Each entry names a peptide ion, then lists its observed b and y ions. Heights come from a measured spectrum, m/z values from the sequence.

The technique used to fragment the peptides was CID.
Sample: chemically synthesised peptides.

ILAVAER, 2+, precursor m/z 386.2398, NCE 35
175.119	1	y1
227.175	54	b2
237.637	1	y4++
273.156	1	y5++
298.213	13	b3
304.162	2	y2
329.698	1	y6++
375.199	17	y3
397.281	5	b4
468.318	2	b5
474.267	16	y4
545.304	100	y5
597.361	1	b6
658.388	6	y6

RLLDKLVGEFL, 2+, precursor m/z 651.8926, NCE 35
270.192	4	b2
279.170	37	y2
370.245	3	b6++
383.277	23	b3
403.245	1	y7++
408.213	2	y3
419.779	4	b7++
448.290	2	b8++
465.234	4	y4
498.303	100	b4
512.811	45	b9++
517.300	3	y9++
564.303	22	y5
573.842	6	y10++
586.345	80	b10++
626.398	24	b5
677.387	5	y6
739.482	33	b6
805.482	38	y7
838.551	80	b7
895.572	16	b8
920.509	5	y8
1024.615	36	b9
1146.677	3	y10
1171.683	2	b10

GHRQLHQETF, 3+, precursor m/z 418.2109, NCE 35
166.086	24	y1
176.098	1	b3++
195.088	1	b2
240.127	1	b4++
267.134	7	y2
296.669	1	b5++
331.151	1	y5++
351.189	3	b3
365.199	6	b6++
396.177	1	y3
429.228	5	b7++
451.722	1	y7++
493.749	23	b8++
524.235	1	y4
544.273	100	b9++
592.331	1	b5
598.302	1	y9++
661.294	1	y5
729.390	1	b6
857.449	1	b7
902.437	1	y7

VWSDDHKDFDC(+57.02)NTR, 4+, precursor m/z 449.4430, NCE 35
138.587	1	y2++
175.119	1	y1
195.608	1	y3++
275.624	1	y4++
276.167	4	y2
286.155	14	b2
290.136	1	b7+++
328.479	1	b8+++
333.137	1	y5++
352.491	1	y8+++
373.187	1	b3
377.502	1	b9+++
390.210	6	y3
398.177	8	y9+++
406.671	1	y6++
415.844	11	b10+++
434.701	1	b7++
464.185	1	y7++
469.187	2	b11+++
474.862	1	y11+++
488.214	5	b4
492.215	2	b8++
503.872	1	y12+++
507.202	2	b12+++
528.232	5	y8++
540.884	1	b13+++
550.240	9	y4
565.749	100	b9++
565.899	100	y13+++
596.762	3	y9++
603.241	1	b5
623.262	2	b10++
654.275	3	y10++
665.267	1	y5
703.278	1	b11++
711.789	3	y11++
740.300	1	b6
755.305	4	y12++
760.299	1	b12++
810.823	1	b13++
812.336	1	y6
927.362	1	y7
1307.543	1	y10

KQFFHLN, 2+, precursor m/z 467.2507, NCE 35
133.061	4	y1
246.145	27	y2
257.161	6	b2
276.152	3	b4++
339.174	5	y5++
344.682	90	b5++
383.204	24	y3
401.224	78	b6++
403.203	11	y6++
404.229	11	b3
530.272	20	y4
551.298	16	b4
677.341	51	y5
688.357	100	b5
801.441	28	b6
805.399	65	y6